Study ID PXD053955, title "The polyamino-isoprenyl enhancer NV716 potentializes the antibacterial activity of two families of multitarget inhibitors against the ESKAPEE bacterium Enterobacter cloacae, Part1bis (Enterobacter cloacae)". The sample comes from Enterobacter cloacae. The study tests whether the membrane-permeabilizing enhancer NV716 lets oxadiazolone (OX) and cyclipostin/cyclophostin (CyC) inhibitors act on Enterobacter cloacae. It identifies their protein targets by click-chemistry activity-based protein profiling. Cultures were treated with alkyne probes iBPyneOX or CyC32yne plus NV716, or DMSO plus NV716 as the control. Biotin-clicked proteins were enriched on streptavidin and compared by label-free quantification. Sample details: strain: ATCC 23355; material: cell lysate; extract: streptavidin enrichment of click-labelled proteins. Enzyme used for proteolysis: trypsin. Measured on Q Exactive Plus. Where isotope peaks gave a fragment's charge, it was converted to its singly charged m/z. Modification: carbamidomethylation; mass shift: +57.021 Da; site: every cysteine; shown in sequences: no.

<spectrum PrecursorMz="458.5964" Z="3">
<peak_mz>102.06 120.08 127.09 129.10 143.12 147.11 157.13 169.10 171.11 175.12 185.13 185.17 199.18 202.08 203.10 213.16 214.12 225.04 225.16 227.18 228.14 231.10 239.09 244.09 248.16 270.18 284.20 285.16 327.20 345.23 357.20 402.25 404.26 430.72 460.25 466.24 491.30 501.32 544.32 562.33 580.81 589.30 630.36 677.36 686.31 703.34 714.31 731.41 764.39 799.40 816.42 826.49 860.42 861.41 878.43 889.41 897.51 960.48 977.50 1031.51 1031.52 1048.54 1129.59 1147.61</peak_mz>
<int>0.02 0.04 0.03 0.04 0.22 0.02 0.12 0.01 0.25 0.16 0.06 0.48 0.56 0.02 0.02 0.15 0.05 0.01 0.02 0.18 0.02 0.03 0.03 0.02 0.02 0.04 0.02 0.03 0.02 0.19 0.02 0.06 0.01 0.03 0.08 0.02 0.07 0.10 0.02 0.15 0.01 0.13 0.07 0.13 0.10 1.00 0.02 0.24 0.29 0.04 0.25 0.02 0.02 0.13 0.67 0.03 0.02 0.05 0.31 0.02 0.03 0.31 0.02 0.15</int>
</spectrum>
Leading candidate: LIVAVNSDASTKR - secure
Chemical formula: C58H104N18O20
Calculated monoisotopic mass: 1372.7674 Da
Precursor error: -0.0 ppm
Intensity explained: 61%
Backbone bonds with an ion: 10 of 12
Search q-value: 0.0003
Observed mass: 1372.767 Da
Fragment assignments: 175.12 -> y_1 | 404.26 -> y_3 | 491.30 -> y_4 | 562.33 -> y_5 | 677.36 -> y_6 | 764.39 -> y_7 | 878.43 -> y_8 | 977.50 -> y_9 | 1048.54 -> y_10 | 1147.61 -> y_11 | 227.18 -> b_2 | 544.32 -> y_5-H2O | 860.42 -> y_8-H2O | 861.41 -> y_8-NH3 | 430.72 -> y_8-H2O^2 | 960.48 -> y_9-NH3 | 1031.51 -> y_10-NH3 | 1129.59 -> y_11-H2O | 199.18 -> a_2 | 143.12 -> internal VA-CO | 171.11 -> internal VA | 185.17 -> internal IV-CO | 202.08 -> internal NS | 213.16 -> internal IV | 214.12 -> internal VN | 270.18 -> internal VAV | 284.20 -> internal IVA | 285.16 -> internal AVN